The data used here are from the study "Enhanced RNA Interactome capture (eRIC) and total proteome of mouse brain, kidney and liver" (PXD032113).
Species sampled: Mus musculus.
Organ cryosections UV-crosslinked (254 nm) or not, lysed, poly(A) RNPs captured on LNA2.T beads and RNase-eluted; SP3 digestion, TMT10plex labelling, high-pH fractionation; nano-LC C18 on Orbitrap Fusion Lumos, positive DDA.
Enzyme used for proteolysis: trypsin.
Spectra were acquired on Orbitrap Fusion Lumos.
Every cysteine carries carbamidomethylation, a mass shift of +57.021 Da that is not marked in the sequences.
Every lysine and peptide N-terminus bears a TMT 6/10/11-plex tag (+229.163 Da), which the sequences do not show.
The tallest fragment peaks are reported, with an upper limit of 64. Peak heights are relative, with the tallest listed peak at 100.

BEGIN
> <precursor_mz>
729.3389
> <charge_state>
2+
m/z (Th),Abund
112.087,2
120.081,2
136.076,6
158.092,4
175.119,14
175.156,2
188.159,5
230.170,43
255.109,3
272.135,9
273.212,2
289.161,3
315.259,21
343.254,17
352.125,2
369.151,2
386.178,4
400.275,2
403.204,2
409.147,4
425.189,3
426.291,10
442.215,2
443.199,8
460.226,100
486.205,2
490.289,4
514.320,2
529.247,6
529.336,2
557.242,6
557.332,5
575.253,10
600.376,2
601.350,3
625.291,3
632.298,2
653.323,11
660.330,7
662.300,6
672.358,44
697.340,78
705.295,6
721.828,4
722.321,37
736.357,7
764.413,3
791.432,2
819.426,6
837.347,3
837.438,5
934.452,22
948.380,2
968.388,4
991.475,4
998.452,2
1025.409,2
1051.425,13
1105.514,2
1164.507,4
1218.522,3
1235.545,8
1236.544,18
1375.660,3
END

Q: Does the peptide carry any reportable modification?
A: Yes. What should be reported: oxidation on M2 and deamidation on N6.

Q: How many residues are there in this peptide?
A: 10 residues.

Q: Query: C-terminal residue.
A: R (arginine).

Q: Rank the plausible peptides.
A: LM[+15.9949]MDFN[+0.9840]GNNR
Reliability: 99%

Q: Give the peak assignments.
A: 112.087 is imm(R-NH3) | 120.081 is imm(F) | 158.092 is y_1-NH3+ | 175.119 is y_1+ | 230.170 is tag ion | 272.135 is y_2-NH3+ | 289.161 is y_2+ | 315.259 is a_1+ | 343.254 is b_1+ | 386.178 is y_3-NH3+ | 403.204 is y_3+ | 426.291 is b_2-CH4SO+ | 442.215 is y_4-H2O+ | 443.199 is y_4-NH3+ | 460.226 is y_4+ | 490.289 is b_2+ | 557.332 is b_3-CH4SO+ | 575.253 is y_5+ | 672.358 is b_4-CH4SO+ | 697.340 is p-CH4SO++ | 705.295 is y_6-NH3+ | 722.321 is y_6+ | 736.357 is b_4+ | 819.426 is b_5-CH4SO+ | 837.347 is y_7+ | 934.452 is b_6-CH4SO+ | 968.388 is y_8+ | 991.475 is b_7-CH4SO+ | 998.452 is b_6+ | 1051.425 is y_9-CH4SO+ | 1105.514 is b_8-CH4SO+

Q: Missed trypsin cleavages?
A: Zero missed sites.